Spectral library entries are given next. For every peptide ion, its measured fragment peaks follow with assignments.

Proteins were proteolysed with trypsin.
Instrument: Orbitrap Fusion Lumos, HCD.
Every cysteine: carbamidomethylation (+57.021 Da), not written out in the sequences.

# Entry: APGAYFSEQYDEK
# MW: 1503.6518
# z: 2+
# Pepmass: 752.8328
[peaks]
101.071 0.07 [imm Q]
102.055 0.05 [imm E]
110.072 0.05
112.051 0.05
120.081 0.14 [imm F]
127.087 0.05 [int PG-28]
129.066 0.05 [int GA]
129.103 0.36 [y1-18]
130.087 0.15 [y1-17]
133.044 0.03
136.076 0.37 [imm Y]
141.103 0.48 [a2]
143.118 0.07
147.113 0.25 [y1]
155.082 0.24 [int PG]
159.092 0.03
169.098 0.23 [b2]
169.134 0.03
171.113 0.04
171.150 0.03
172.108 0.05
173.129 0.08
173.454 0.04
175.119 0.14
185.165 0.04
187.145 0.04
197.129 0.11
198.124 0.04 [a3]
199.181 0.05
200.103 0.04
200.140 0.07
201.124 0.08
207.113 0.06 [int AY-28]
215.140 0.21
217.083 0.04 [int SE]
218.151 0.04
225.124 0.04
226.119 1.00 [b3]
227.176 0.03
228.135 0.04
233.166 0.07
235.108 0.04 [int AY]
240.099 0.03
240.135 0.09
242.151 0.03
243.134 0.04
258.146 0.29 [y2-18]
269.162 0.38 [a4]
274.188 0.04
276.156 0.34 [y2]
279.099 0.05 [int YD]
283.144 0.04
287.136 0.07
292.130 0.08 [int QY]
297.157 0.41 [b4]
339.167 0.12
345.142 0.05 [int SEQ]
357.178 0.05
361.188 0.24
389.184 0.26 [int PGAY]
391.184 0.19 [y3]
415.199 0.03
428.289 0.04
432.226 0.21 [a5]
460.221 0.19 [b5]
508.257 0.09
536.251 0.09 [int PGAYF]
554.247 0.21 [y4]
579.295 0.06 [a6]
607.290 0.07 [b6]
623.231 0.04
655.274 0.05
664.295 0.05 [y5-18]
665.284 0.05 [y5-17]
682.306 0.17 [y5]
708.306 0.04 [y12-18^2+]
717.316 0.45 [y12^2+]
722.308 0.05
722.811 0.05
754.870 0.06
760.395 0.05
765.371 0.04
770.300 0.04
811.349 0.12 [y6]
829.891 0.10
880.381 0.04
885.904 0.05
894.412 0.16
898.380 0.50 [y7]
950.955 0.07
952.437 0.04
999.464 0.04
1007.977 0.12
1045.448 0.56 [y8]
1047.571 0.06
1083.462 0.03
1158.476 0.05
1208.512 0.34 [y9]
1279.549 0.08 [y10]
1336.570 0.23 [y11]
$$$$
Certainty: confident, 99%